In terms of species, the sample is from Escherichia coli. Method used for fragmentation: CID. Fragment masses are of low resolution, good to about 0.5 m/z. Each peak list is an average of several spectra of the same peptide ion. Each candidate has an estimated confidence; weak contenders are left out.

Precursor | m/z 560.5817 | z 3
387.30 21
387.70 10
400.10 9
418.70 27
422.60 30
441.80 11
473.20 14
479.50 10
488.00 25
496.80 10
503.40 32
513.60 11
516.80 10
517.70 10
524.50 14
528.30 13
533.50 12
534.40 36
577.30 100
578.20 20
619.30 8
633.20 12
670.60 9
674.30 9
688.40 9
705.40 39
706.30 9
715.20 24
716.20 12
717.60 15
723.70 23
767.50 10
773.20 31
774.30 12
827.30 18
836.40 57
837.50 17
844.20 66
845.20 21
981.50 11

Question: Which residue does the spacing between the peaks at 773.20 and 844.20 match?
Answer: The step is 71.00; alanine (A) has residue mass 71.04 and matches it.

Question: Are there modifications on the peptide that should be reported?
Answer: Yes. On the peptide: oxidation on M11.

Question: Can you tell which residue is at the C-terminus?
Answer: Lysine [K].

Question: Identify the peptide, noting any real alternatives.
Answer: HYDWNGAMQPM[Oxidation]VSK
Estimated probability: 0.99

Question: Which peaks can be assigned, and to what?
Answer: b6^2+ = 387.30, y7^2+ = 418.70, b7^2+ = 422.60, y5 = 577.30, y5 isotope = 578.20, y11^2+ = 633.20, b11^2+ = 674.30, y6 = 705.40, y6 isotope = 706.30, b12^2+ = 723.70, b13^2+ = 767.50, b6 = 773.20, b6 isotope = 774.30, y7 = 836.40, y7 isotope = 837.50, b7 = 844.20, b7 isotope = 845.20

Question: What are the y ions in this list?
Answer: y5, y6, y7 and y11.